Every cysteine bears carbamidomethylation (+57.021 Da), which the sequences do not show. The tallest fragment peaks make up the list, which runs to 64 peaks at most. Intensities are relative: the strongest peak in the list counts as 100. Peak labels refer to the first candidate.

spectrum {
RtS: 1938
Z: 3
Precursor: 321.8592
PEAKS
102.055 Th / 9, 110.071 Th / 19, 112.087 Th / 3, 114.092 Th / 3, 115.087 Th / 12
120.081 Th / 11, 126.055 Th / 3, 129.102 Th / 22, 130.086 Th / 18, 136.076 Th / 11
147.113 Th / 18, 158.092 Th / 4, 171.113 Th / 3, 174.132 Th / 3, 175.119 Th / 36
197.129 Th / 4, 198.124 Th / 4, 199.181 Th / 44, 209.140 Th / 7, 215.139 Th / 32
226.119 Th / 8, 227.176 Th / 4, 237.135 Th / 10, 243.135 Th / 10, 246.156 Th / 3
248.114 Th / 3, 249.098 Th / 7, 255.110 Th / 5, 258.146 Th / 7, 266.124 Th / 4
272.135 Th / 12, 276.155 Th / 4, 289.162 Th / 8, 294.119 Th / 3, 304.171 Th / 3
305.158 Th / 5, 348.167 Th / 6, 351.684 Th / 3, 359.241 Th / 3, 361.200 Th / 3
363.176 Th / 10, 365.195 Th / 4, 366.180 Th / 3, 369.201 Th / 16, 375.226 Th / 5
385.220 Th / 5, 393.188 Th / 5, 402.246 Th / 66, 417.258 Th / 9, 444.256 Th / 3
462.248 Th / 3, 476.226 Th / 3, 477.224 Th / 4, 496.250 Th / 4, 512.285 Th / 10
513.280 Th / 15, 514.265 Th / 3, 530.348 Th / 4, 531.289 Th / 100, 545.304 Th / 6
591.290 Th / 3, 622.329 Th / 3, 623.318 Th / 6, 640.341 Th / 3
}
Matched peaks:
* 147.113 = y1 +K
* 276.155 = y2 +E
* 375.226 = y3 +V
* 512.285 = y4 +H
* 640.341 = y5 +Q
* 369.201 = y6++ +P
* 227.176 = b2 +LI
* 129.102 = y1-H2O
* 130.086 = y1-NH3
* 258.146 = y2-H2O
* 622.329 = y5-H2O
* 623.318 = y5-NH3
* 199.181 = a2
* 348.167 = internal HVE-H2O
* 363.176 = internal PQH
* 365.195 = internal QHV
* 366.180 = internal HVE
* 462.248 = internal PQHV
* 591.290 = internal PQHVE
* 102.055 = imm E
* 110.071 = imm H
Top candidate: LIPQHVEK
Conf.: 99%
Elemental formula: C44H74N12O12
Precursor mass error: +0.9 ppm
Matched intensity: 33%
Protein: 2-hydroxyacyl-CoA lyase (692884, Q2F5Z5)
Position in protein: 159-166
Precursor neutral mass: 962.556 Da
Order taken from the database: none

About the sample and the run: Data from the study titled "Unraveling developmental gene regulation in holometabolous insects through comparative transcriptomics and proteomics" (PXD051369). The sample comes from Bombyx mori. Cryo-milled whole animals lysed in LDS/DTT, short NuPAGE gel run, in-gel trypsin digestion, C18 StageTips; 50 cm C18 nanoLC, Orbitrap Exploris 480, positive mode, top-20 DDA; MaxQuant LFQ. Protease used: trypsin. The instrument was Orbitrap Exploris 480, and the fragmentation method was HCD.